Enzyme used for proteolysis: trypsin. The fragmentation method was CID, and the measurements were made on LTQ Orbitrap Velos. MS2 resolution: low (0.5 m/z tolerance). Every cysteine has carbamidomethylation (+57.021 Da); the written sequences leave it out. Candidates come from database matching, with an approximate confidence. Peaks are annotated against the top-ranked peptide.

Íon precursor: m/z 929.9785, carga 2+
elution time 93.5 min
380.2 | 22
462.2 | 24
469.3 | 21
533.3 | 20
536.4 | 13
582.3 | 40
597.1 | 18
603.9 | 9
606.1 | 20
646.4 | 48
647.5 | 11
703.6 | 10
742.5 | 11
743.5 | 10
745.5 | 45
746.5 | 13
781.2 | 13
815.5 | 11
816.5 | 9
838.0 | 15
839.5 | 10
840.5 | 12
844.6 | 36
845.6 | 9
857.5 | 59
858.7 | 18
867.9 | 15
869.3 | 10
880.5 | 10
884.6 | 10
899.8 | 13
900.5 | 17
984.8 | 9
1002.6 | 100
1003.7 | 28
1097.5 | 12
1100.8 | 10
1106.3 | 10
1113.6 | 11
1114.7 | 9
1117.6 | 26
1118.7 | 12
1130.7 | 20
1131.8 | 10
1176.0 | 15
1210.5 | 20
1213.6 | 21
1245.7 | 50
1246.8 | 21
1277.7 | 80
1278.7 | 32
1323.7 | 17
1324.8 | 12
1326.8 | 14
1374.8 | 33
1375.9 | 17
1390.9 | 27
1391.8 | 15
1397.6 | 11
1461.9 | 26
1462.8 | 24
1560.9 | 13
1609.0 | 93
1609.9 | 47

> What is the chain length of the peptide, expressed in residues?
Number of residues: 16.

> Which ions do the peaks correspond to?
1002.6 y9+
1609.0 y14+
1277.7 y11+
857.5 b7+
1609.9 y14+ isotope
582.3 b5+
1278.7 y11+ isotope
1003.7 y9+ isotope
1390.9 y12+
1461.9 y13+
1117.6 y10+
1462.8 y13+ isotope
380.2 b3-H2O+
469.3 b4+
1210.5 b11+
606.1 b11++
858.7 b7+ isotope
1323.7 b12+
1391.8 y12+ isotope
536.4 y4+
1324.8 b12+ isotope
1118.7 y10+ isotope
742.5 b6+
839.5 b7-H2O+

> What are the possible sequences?
  HIFAICDAPNAIFELK 98%

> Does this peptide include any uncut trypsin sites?
None.

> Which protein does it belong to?
DJ-1/PfpI domain-containing protein (mhp127, Q601S4, Mesomycoplasma hyopneumoniae), residues 96 to 111.

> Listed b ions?
b4, b5, b6, b7, b11 and b12.